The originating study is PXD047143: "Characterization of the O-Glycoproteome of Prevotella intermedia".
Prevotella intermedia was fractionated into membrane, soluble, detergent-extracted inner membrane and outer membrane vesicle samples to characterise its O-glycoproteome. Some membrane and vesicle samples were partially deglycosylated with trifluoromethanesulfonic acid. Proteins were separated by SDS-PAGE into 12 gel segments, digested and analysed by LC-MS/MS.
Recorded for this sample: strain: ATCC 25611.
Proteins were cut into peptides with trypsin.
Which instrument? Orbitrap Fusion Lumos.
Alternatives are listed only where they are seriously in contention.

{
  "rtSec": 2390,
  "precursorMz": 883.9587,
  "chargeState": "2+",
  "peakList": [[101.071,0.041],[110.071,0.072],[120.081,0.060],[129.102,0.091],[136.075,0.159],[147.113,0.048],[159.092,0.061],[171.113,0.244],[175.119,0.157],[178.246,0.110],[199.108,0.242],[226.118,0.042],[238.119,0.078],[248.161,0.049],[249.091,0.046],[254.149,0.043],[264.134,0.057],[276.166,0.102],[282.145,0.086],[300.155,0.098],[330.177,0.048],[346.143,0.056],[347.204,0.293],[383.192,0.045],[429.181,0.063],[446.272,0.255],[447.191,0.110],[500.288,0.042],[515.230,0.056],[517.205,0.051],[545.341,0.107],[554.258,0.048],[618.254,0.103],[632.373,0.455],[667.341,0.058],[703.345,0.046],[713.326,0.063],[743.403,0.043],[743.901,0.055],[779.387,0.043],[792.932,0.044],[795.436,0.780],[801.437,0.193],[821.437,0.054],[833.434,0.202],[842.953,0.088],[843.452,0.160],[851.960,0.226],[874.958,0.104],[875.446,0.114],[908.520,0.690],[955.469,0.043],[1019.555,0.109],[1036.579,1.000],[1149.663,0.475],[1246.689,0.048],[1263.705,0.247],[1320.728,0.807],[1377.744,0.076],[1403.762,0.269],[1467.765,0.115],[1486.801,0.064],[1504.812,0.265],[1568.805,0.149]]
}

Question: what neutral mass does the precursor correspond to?
1765.903 Da, where the mass equals 2 times (m/z − 1.00728).

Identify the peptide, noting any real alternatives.
TPTM[Oxidation]GNLQLYSVVATR (near certain)

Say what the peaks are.
y1 (175.119), y2 (276.166), y3 (347.204), y4 (446.272), y5 (545.341), y6 (632.373), y7 (795.436), y8 (908.520), y9 (1036.579), y10 (1149.663), y11 (1263.705), y12 (1320.728), y13 (1467.765), y14 (1568.805), y15++ (833.434), b2 (199.108), b3 (300.155), b4 (447.191), b6 (618.254), y3-NH3 (330.177), y9-NH3 (1019.555), y11-NH3 (1246.689), y13-CH4SO (1403.762), y14-CH4SO (1504.812), y15-CH4SO++ (801.437), b3-H2O (282.145), b4-CH4SO (383.192), b4-H2O (429.181), b6-CH4SO (554.258), b7-CH4SO (667.341), b7-H2O (713.326), a2 (171.113), precursor-CH4SO++ (851.960), precursor-H2O++ (874.958), precursor-NH3++ (875.446), int(TM[Oxidation]) (249.091), int(PTM[Oxidation]) (346.143), int(PTM[Oxidation]GN) (517.205), immonium Q (101.071), immonium Y (136.075)

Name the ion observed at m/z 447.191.
The annotation at m/z 447.191 is b4, which stands for the first 4 residues (TPTM), charge 1+.

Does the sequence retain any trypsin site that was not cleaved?
None.